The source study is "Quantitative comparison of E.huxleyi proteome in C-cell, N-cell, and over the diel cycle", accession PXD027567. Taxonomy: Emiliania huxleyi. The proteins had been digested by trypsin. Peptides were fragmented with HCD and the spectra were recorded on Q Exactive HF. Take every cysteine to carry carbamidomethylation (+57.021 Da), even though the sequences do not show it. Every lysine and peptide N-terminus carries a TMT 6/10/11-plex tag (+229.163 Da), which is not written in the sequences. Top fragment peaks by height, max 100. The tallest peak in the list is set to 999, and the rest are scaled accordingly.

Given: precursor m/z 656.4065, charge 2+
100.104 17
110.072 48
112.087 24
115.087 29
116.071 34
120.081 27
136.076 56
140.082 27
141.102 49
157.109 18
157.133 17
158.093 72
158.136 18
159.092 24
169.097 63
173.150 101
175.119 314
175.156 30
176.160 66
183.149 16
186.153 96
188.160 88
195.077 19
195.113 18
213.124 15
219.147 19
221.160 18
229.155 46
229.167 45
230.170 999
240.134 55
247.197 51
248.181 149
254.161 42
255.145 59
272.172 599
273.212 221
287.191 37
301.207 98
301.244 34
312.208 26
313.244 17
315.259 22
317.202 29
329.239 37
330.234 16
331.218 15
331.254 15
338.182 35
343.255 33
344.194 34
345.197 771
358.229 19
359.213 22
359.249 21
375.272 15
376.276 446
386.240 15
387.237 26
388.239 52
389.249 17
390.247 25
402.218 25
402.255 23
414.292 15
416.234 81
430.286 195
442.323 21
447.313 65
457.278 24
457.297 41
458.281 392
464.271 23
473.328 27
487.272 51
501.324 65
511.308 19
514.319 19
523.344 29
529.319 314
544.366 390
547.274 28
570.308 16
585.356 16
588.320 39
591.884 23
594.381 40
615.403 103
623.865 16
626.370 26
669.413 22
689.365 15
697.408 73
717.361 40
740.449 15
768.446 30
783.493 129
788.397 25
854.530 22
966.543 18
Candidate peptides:
- DLAPAAPAK (0.99)
Calculated monoisotopic mass: 1310.7964 Da; Precursor error: +1.6 ppm; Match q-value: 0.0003; Neutral mass: 1310.798 Da
Annotated peaks: 230.17 cleaved tag, 345.20 b1, 376.28 y1, 458.28 b2, 544.37 y3, 529.32 b3, 430.29 a2, 783.49 y6, 615.40 y4, 697.41 b5, 501.32 a3, 447.31 y2, 240.13 int. APA, 768.45 b6, 317.20 a1, 626.37 b4, 669.41 y5-17, 854.53 y7, 359.25 y1-17, 511.31 b3-18, 740.45 a6
Looks chimeric with: DAATEAFK (2+, m/z 655.87): 416.23 b2, 487.27 b3, 523.34 y2, 588.32 b4, 594.38 y3, 717.36 b5, 788.40 b6, 966.54 y7